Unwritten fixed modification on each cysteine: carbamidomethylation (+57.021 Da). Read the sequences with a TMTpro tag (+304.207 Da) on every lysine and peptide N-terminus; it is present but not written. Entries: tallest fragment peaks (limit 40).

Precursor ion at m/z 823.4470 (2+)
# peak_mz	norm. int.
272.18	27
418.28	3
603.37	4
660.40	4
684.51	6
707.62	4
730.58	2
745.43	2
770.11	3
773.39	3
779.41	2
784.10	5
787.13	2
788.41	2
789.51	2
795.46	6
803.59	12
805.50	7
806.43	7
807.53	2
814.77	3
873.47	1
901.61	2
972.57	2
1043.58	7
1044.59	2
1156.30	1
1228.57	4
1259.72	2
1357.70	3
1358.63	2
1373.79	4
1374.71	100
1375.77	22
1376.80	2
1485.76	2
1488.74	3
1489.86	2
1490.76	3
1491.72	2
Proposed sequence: LNAGLQAASEDPR 99%
Chemical formula: C63[13C]7H117N19[15N]2O24
Mass error: +2.3 ppm
Intensity explained: 64%
Observed mass: 1644.879 Da
Order taken from the database: N2-G4, A8-E10, P12-R13
Fragment ions: 272.18 [y2], 418.28 [b1], 660.40 [b4], 773.39 [b5], 901.61 [b6], 972.57 [b7], 1228.57 [y12], 1259.72 [b10], 1357.70 [b11-17], 1358.63 [b11-17 iso1], 1374.71 [b11], 1375.77 [b11 iso1]

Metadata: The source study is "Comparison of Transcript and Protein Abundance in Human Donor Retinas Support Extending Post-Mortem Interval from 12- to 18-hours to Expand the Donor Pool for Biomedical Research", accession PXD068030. The sample derives from Homo sapiens. The sample: material: retina (macular punch inferior to fovea); mixed in multiplex: post-mortem interval 12 h and 18 h, 7 donors; fraction: high pH fraction 30% acetonitrile. Proteins were subjected to digestion with trypsin. Instrument = Orbitrap Eclipse; fragmentation = CID. Fragment masses are of low resolution, good to about 0.5 m/z.